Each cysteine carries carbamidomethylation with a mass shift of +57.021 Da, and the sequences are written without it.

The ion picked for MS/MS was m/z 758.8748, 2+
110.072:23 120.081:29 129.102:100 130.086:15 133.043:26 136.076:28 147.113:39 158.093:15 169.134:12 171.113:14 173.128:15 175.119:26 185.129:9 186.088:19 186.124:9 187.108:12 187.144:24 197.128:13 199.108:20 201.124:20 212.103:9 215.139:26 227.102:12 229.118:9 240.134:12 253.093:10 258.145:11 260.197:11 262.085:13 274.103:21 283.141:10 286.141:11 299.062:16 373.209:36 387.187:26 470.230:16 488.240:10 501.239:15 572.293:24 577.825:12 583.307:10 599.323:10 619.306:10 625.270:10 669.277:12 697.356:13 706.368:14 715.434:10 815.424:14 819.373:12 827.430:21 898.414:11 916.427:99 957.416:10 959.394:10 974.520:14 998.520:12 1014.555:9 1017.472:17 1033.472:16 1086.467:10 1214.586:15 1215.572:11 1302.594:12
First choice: ITGDLTPPEETDTK (confidence 0.90)
Mods: none; Precursor mass error: +3.0 ppm; Taxon: Giardia intestinalis; Observed mass: 1515.735 Da; Residues the ladder does not order: I1-T2, G3-D4, P8-T13
Peak annotations:
110.072 23 ?
120.081 29 ?
129.102 100 y1-H2O
130.086 15 y1-NH3
133.043 26 ?
136.076 28 ?
147.113 39 y1
158.093 15 ?
169.134 12 ?
171.113 14 ?
173.128 15 ?
175.119 26 ?
185.129 9 ?
186.088 19 ?
186.124 9 ?
187.108 12 ?
187.144 24 a2
197.128 13 b2-H2O
199.108 20 ?
201.124 20 ?
212.103 9 ?
215.139 26 b2
227.102 12 ?
229.118 9 ?
240.134 12 ?
253.093 10 ?
258.145 11 ?
260.197 11 ?
262.085 13 ?
274.103 21 int(TGD)
283.141 10 ?
286.141 11 int(GDL)
299.062 16 ?
373.209 36 ?
387.187 26 b4
470.230 16 ?
488.240 10 ?
501.239 15 ?
572.293 24 ?
577.825 12 ?
583.307 10 b6-H2O
599.323 10 ?
619.306 10 ?
625.270 10 ?
669.277 12 int(PPEETD)
697.356 13 ?
706.368 14 ?
715.434 10 ?
815.424 14 ?
819.373 12 y7
827.430 21 ?
898.414 11 y8-H2O
916.427 99 y8
957.416 10 ?
959.394 10 ?
974.520 14 ?
998.520 12 ?
1014.555 9 ?
1017.472 17 y9
1033.472 16 ?
1086.467 10 ?
1214.586 15 ?
1215.572 11 ?
1302.594 12 y12

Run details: Organism: Giardia lamblia ATCC 50803. Conditions of this sample: material: trophozoite cells; medium: TYI-S-33; strain: WB-C6; genotype: parental, metronidazole sensitive. The sample was digested using trypsin. The spectra come from Q Exactive Plus, and fragmentation was by HCD.